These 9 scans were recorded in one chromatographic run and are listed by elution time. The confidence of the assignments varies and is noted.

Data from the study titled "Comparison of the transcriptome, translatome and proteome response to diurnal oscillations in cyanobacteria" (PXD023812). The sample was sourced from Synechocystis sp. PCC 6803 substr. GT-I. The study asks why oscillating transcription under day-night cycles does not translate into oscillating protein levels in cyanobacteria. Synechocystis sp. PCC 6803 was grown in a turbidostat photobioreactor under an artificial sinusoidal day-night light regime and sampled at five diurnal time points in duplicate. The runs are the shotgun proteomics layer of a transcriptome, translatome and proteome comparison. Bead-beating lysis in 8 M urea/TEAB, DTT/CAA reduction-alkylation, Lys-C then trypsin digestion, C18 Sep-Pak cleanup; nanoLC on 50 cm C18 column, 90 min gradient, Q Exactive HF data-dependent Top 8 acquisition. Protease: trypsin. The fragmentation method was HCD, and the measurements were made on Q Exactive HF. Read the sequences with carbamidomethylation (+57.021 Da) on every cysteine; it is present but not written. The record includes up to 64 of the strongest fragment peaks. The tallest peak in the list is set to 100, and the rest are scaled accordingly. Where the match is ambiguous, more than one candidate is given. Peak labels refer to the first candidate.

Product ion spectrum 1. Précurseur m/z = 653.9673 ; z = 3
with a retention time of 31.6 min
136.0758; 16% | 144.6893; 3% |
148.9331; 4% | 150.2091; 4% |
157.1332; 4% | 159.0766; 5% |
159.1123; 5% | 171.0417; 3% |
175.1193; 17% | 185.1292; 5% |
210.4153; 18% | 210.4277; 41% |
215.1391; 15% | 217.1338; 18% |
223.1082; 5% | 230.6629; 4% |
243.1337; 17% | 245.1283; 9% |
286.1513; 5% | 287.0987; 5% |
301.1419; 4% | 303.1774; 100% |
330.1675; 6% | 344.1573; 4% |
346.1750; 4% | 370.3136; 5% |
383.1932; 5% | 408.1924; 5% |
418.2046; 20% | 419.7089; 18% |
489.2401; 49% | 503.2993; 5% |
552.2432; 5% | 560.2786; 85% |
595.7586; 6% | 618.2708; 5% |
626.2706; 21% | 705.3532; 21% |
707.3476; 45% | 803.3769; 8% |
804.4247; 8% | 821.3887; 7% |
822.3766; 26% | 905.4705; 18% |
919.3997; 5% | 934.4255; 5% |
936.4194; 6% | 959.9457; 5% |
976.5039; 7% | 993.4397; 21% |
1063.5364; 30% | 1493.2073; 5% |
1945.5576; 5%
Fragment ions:
175.12 → y1 +R
303.18 → y2 +Q
418.20 → y3 +D
489.24 → y4 +A
560.28 → y5 +A
707.35 → y6 +F
822.38 → y7 +N[+0.9840]
936.42 → y8 +N
993.44 → y9 +G
245.13 → b2 +FP
408.19 → b3 +Y
286.15 → y2-NH3
919.40 → y8-NH3
552.24 → y10-H2O^2+
821.39 → b7-H2O
217.13 → a2
287.10 → internal-GNN[+0.9840]
136.08 → immonium Y
Matches:
1. FPYTTQTQGNN[+0.9840]FAADQR, probability 90%
2. FPYTTQTQGN[+0.9840]NFAADQR, probability 10%
Explained intensity: 57%; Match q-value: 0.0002

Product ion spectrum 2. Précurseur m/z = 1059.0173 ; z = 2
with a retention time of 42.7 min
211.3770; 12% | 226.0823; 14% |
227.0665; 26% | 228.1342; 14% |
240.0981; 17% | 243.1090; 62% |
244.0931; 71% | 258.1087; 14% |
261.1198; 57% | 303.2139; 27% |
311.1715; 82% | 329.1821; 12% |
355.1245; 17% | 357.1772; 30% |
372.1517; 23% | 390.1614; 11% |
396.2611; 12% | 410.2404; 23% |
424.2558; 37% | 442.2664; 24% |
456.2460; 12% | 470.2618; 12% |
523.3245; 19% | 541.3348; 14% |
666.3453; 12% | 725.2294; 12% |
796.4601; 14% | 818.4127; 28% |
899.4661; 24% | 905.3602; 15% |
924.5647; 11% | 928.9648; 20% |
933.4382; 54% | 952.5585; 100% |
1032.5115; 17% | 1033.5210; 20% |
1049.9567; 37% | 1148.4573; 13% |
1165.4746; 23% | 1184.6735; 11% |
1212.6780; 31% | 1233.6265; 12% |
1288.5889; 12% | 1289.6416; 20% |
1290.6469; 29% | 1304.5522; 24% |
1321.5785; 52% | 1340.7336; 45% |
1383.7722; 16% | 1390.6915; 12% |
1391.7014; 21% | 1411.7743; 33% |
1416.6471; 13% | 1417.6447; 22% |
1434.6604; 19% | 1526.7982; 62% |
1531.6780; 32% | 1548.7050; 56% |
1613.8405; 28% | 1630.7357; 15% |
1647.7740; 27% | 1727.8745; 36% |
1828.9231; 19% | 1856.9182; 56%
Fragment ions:
261.12 → y2 +QN
390.16 → y3 +E
905.36 → y8
1165.47 → y10 +PY
1321.58 → y11 +R
1434.66 → y12 +I
1548.71 → y13 +N
1647.77 → y14 +V
228.13 → b3 +LGG
357.18 → b4 +T[+27.9949]
470.26 → b5 +I
796.46 → b8 +VNI
952.56 → b9 +R
1212.68 → b11 +PY
1340.73 → b12 +Q
1411.77 → b13 +A
1526.80 → b14 +D
1613.84 → b15 +S
1727.87 → b16 +N
1856.92 → b17 +E
928.96 → b17^2+
243.11 → y2-H2O
244.09 → y2-NH3
372.15 → y3-H2O
1148.46 → y10-NH3
1304.55 → y11-NH3
1416.65 → y12-H2O
1417.64 → y12-NH3
1531.68 → y13-NH3
1630.74 → y14-NH3
666.35 → b7-NH3
329.18 → a4
442.27 → a5
924.56 → a9
1184.67 → a11
1383.77 → a13
1828.92 → a17
240.10 → internal-EQ-H2O
258.11 → internal-EQ
456.25 → internal-T[+27.9949]IVN
Matches:
1. LGGT[+27.9949]IVNIRPYQADSNEQN, probability 35%

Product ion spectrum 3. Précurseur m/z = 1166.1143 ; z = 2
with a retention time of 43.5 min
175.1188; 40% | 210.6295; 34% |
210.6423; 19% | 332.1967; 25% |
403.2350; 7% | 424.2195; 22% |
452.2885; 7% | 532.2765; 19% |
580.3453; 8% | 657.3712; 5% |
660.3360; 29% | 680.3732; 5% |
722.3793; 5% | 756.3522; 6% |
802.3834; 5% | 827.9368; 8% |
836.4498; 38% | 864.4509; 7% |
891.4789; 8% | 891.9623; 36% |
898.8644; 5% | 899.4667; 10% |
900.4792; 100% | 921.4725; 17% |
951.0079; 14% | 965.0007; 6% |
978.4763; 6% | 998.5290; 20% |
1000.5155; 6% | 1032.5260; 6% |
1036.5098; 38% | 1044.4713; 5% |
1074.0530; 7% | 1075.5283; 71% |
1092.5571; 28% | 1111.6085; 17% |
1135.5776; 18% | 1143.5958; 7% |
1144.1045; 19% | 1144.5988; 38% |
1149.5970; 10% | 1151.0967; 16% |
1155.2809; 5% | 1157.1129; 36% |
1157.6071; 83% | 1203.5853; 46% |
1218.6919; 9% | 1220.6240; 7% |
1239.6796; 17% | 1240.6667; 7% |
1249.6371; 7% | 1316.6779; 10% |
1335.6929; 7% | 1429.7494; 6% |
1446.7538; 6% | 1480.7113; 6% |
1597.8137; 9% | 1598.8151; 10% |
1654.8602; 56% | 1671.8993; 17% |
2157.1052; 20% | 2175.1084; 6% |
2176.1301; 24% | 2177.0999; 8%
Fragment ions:
175.12 → y1 +R
1092.56 → y10
1220.62 → y11 +Q
1671.90 → y15
836.45 → y15^2+
900.48 → y16^2+ +Q
965.00 → y17^2+ +E
1000.52 → y18^2+ +A
1074.05 → y19^2+ +F
332.20 → b3 +ALF
403.24 → b4 +A
532.28 → b5 +E
660.34 → b6 +Q
998.53 → b9 +PQL
1111.61 → b10 +I
1239.68 → b11 +Q
2157.11 → b20
978.48 → y9-NH3
1075.53 → y10-NH3
1203.59 → y11-NH3
1316.68 → y12-NH3
1429.75 → y13-NH3
1654.86 → y15-NH3
827.94 → y15-NH3^2+
891.48 → y16-H2O^2+
891.96 → y16-NH3^2+
1157.11 → precursor-H2O^2+
1157.61 → precursor-NH3^2+
452.29 → internal-PQLI
580.35 → internal-PQLIQ
Matches:
1. ALFAEQPQLIQPGGNAYTSR[+14.0157]R, probability 80%

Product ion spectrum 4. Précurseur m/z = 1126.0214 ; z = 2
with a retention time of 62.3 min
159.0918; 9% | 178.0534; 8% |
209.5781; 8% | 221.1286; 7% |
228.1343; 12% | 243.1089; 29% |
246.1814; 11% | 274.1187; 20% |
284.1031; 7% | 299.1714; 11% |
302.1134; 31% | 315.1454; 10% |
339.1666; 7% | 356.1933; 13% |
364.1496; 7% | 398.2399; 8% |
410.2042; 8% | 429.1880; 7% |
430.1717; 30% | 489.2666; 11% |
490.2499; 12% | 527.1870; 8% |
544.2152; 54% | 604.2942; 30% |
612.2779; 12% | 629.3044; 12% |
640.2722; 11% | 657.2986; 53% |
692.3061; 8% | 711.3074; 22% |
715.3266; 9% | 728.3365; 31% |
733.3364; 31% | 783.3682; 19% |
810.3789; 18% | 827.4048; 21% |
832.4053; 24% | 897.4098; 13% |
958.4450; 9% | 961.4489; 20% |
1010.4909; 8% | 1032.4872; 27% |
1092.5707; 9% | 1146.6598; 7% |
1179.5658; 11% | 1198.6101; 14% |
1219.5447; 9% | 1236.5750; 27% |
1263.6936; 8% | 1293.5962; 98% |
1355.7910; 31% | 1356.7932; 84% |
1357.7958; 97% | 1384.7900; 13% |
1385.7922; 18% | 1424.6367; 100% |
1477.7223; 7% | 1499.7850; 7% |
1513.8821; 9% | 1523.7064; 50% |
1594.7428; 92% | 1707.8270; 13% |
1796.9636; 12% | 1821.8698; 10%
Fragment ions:
246.18 → y2 +VK
489.27 → y4 +NE
604.29 → y5 +N[+0.9840]
733.34 → y6 +E
832.41 → y7 +V
961.45 → y8 +E
1032.49 → y9 +A
1236.58 → y11 +GF
1293.60 → y12 +G
1424.64 → y13 +M
1523.71 → y14 +V
1594.74 → y15 +A
1707.83 → y16 +I
1821.87 → y17 +N
302.11 → b2 +DW
430.17 → b3 +Q
544.22 → b4 +N
657.30 → b5 +I
728.34 → b6 +A
827.40 → b7 +V
958.45 → b8 +M
715.33 → y6-H2O
284.10 → b2-H2O
527.19 → b4-NH3
640.27 → b5-NH3
711.31 → b6-NH3
810.38 → b7-NH3
274.12 → a2
629.30 → a5
228.13 → internal-NI
243.11 → internal-QN
299.17 → internal-NIA
315.15 → internal-WQ
356.19 → internal-QNI
398.24 → internal-NIAV
429.19 → internal-WQN
159.09 → immonium W
Matches:
1. DWQNIAVMGGFAEVEN[+0.9840]NEVK, probability 65%
2. DWQNIAVMGGFAEVENN[+0.9840]EVK, probability 35%

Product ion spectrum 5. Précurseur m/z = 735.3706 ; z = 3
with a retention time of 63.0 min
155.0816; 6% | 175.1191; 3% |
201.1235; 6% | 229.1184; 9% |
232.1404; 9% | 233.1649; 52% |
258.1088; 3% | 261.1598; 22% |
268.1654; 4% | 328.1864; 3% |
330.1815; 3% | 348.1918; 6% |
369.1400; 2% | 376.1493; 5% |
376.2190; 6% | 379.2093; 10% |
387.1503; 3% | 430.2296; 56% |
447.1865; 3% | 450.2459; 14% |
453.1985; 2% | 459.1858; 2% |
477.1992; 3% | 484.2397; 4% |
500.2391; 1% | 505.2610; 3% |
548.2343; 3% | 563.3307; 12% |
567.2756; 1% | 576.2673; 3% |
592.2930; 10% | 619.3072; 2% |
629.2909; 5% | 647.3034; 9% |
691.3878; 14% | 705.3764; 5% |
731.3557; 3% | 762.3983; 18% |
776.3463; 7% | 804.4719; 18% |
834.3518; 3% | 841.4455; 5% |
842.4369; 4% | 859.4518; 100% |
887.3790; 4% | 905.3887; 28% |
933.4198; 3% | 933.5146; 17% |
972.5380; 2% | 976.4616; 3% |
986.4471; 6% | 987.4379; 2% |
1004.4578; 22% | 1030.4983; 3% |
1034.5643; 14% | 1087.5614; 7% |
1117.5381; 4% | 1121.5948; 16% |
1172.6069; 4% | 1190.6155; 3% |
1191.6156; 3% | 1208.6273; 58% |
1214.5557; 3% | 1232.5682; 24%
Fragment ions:
376.22 → y3 +TQK
505.26 → y4 +E
592.29 → y5 +S
705.38 → y6 +L
762.40 → y7 +G
859.45 → y8 +P
430.23 → y8^2+
972.54 → y9 +I
1087.56 → y10 +D
447.19 → b4
548.23 → b5 +T
647.30 → b6 +V
776.35 → b7 +E
905.39 → b8 +E
1004.46 → b9 +V
1117.54 → b10 +L
1232.57 → b11 +D
841.45 → y8-H2O
629.29 → b6-H2O
887.38 → b8-H2O
986.45 → b9-H2O
1214.56 → b11-H2O
619.31 → a6
976.46 → a9
155.08 → internal-PG
201.12 → internal-TV
229.12 → internal-VE
268.17 → internal-IPG
328.19 → internal-VLD
376.15 → internal-PYD
477.20 → internal-PYDT
484.24 → internal-PGLSE
576.27 → internal-PYDTV
Matches:
1. APYDTVEEVLDIPGLSETQK, probability 99%
Explained intensity: 55%; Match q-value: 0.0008

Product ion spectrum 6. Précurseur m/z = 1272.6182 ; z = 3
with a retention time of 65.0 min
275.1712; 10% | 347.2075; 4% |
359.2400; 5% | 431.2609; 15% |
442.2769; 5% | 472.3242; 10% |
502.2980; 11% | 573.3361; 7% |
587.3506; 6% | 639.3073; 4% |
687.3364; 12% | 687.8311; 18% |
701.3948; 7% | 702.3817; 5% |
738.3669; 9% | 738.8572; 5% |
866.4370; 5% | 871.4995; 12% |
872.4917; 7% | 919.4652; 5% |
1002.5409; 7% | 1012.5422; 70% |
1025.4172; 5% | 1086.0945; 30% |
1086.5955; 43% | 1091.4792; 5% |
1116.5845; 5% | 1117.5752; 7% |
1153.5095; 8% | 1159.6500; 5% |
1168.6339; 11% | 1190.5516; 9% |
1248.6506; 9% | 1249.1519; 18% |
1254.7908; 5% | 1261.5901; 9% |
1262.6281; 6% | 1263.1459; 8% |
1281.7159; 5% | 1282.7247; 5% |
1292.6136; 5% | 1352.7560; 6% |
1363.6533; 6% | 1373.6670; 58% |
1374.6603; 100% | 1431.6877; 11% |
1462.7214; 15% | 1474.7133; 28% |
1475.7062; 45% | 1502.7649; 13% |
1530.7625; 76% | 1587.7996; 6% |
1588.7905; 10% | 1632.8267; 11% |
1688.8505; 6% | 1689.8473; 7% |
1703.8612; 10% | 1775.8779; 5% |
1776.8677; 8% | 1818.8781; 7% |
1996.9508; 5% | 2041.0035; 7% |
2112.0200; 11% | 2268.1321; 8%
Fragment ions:
359.24 → y3 +ALR
472.32 → y4 +L
587.35 → y5 +D
701.39 → y6 +N
871.50 → y8 +GI
1002.54 → y9 +M
1116.58 → y10 +N
1373.67 → y12 +PC
687.34 → y12^2+
1474.71 → y13 +T
1587.80 → y14 +I
1688.85 → y15 +T
1775.88 → y16 +S
1025.42 → b10
1153.51 → b11 +K
1363.65 → b13 +PI
1462.72 → b14 +V
1632.83 → b16 +GI
1703.86 → b17 +A
1818.88 → b18 +N[+0.9840]
1374.66 → y12 13C
1475.71 → y13 13C
1588.79 → y14 13C
1689.85 → y15 13C
1776.87 → y16 13C
Matches:
1. AVGFGDDDFTKPIVGIAN[+0.9840]GYSTITPCNMGINDLALR as its M+2 isotope, probability 90%
Explained intensity: 45%

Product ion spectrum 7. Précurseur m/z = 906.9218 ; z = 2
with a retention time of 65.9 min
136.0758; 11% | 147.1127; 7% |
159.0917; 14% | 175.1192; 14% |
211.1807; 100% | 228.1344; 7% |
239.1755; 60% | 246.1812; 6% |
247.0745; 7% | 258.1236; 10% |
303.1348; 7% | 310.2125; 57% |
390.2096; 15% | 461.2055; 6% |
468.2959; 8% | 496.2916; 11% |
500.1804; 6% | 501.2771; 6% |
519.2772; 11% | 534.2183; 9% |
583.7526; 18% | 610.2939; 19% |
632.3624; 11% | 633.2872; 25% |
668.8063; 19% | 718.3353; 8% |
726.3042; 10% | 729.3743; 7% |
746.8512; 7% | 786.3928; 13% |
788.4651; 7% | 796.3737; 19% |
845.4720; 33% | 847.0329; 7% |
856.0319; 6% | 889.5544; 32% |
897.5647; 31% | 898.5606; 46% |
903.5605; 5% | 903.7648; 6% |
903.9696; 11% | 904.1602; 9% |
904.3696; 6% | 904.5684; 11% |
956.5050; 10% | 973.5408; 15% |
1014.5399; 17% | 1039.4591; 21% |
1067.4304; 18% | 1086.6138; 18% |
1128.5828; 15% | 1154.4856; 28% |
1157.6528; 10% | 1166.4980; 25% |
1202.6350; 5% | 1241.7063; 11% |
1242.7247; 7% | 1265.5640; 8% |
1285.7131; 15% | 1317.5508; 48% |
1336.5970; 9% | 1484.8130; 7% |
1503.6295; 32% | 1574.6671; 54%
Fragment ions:
175.12 → y1 +R
390.21 → y3 +SQ
610.29 → y5 +GY
796.37 → y6 +W
1039.46 → y8 +NE
1154.49 → y9 +D
1317.55 → y10 +Y
1503.63 → y11 +W
1574.67 → y12 +A
239.18 → b2 +[+26.0157]-VI
310.21 → b3 +A
496.29 → b4 +W
211.18 → a2
468.30 → a4
258.12 → internal-AW
136.08 → immonium Y
159.09 → immonium W
Matches:
1. [+26.0157]-VIAWYDNEWGYSQR, probability 85%
Explained intensity: 47%; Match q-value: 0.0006

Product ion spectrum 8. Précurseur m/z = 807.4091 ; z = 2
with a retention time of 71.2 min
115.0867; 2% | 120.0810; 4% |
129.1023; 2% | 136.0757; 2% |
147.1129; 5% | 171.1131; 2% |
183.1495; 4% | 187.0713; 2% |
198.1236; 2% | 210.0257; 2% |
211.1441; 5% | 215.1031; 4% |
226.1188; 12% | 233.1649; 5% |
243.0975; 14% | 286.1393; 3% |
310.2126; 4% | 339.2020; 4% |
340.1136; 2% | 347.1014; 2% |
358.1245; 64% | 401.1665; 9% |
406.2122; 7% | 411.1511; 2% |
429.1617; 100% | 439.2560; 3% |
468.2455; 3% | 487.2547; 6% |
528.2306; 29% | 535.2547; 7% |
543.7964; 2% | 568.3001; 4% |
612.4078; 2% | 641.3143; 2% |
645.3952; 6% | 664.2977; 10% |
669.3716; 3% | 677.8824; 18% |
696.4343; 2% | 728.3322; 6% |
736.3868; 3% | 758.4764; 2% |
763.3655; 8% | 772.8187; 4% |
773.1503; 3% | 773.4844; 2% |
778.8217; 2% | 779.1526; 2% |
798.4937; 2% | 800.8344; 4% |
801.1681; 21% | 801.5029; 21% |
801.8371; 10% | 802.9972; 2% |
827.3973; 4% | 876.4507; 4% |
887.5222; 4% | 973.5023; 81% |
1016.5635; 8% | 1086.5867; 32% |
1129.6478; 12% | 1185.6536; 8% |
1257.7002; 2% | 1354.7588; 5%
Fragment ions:
147.11 → y1 +K
406.21 → y3 +CV
535.25 → y4 +E
664.30 → y5 +E
763.37 → y6 +V
876.45 → y7 +L
973.50 → y8 +P
487.25 → y8^2+
1086.59 → y9 +L
543.80 → y9^2+
1185.65 → y10 +V
243.10 → b2 +[+27.9949]-DV
358.12 → b3 +D
429.16 → b4 +A
528.23 → b5 +V
641.31 → b6 +L
129.10 → y1-H2O
340.11 → b3-H2O
411.15 → b4-H2O
215.10 → a2
401.17 → a4
171.11 → internal-AV
183.15 → internal-LP-CO
187.07 → internal-DA
211.14 → internal-LP
286.14 → internal-VDA
310.21 → internal-VLP
439.26 → internal-PLVE
568.30 → internal-PLVEE
728.33 → internal-PLVEEC
Matches:
1. [+27.9949]-DVDAVLPLVEECVK, probability 85%
Explained intensity: 70%; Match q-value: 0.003

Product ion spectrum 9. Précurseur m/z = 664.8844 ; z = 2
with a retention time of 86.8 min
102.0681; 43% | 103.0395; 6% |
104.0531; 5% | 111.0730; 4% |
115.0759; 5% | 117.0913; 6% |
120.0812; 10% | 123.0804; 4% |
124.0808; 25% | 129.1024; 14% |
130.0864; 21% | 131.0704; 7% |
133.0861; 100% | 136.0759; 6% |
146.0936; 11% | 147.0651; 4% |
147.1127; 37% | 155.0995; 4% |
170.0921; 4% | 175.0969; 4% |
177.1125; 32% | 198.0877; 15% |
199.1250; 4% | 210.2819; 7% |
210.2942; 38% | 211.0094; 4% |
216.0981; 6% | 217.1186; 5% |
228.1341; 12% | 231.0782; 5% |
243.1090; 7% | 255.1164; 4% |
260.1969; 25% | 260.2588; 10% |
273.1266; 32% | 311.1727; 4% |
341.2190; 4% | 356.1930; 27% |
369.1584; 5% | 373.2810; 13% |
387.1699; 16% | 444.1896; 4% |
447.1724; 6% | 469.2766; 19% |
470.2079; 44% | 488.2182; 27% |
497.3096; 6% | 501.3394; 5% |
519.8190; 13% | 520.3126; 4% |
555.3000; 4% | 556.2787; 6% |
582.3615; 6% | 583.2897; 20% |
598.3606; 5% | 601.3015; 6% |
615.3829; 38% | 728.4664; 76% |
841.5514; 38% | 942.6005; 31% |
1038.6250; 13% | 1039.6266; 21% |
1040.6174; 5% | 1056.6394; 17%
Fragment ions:
147.11 → y1 +K
260.20 → y2 +L
373.28 → y3 +I
501.34 → y4 +Q
615.38 → y5 +N
728.47 → y6 +L
841.55 → y7 +L
942.60 → y8 +T
1056.64 → y9 +N
273.13 → b2 +[+27.9949]-ML
387.17 → b3 +N
488.22 → b4 +T
601.30 → b5 +L
129.10 → y1-H2O
130.09 → y1-NH3
598.36 → y5-NH3
1038.63 → y9-H2O
519.82 → y9-H2O^2+
520.31 → y9-NH3^2+
255.12 → b2-H2O
369.16 → b3-H2O
470.21 → b4-H2O
583.29 → b5-H2O
198.09 → internal-NT-H2O
216.10 → internal-NT
228.13 → internal-LN
243.11 → internal-NQ
341.22 → internal-LLN
356.19 → internal-LNQ
469.28 → internal-LLNQ
104.05 → immonium M
Matches:
1. [+27.9949]-MLNTLLNQILK, probability 80%